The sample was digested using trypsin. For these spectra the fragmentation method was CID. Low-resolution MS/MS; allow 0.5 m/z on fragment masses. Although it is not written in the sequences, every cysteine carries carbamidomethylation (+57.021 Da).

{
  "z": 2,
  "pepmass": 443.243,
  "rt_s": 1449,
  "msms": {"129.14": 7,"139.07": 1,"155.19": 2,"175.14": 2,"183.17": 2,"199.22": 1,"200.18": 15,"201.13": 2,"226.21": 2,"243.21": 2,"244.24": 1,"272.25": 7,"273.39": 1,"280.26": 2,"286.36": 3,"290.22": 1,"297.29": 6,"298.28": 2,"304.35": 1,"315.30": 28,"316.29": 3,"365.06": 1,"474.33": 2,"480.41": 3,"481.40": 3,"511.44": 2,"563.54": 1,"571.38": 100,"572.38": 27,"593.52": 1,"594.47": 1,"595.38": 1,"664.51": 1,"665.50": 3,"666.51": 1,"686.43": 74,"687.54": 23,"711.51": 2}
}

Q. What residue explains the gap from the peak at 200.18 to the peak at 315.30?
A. Gap 115.12: aspartate (D), residue mass 115.03.

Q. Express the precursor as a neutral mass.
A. 884.471 Da, found by subtracting 1.00728 from the m/z and multiplying the difference by 2.

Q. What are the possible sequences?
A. AKDPVAER (very high, 99%)

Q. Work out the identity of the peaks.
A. y5 (571.38) | y6 (686.43) | b2 (200.18) | b3 (315.30) | b7 (711.51) | b3-H2O (297.29) | y5 M+1 (572.38) | y6 M+1 (687.54)

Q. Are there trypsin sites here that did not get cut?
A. The chain stayed uncut after K2, which makes 1.

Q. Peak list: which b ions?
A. b2, b3 and b7.

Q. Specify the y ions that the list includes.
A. y5 and y6.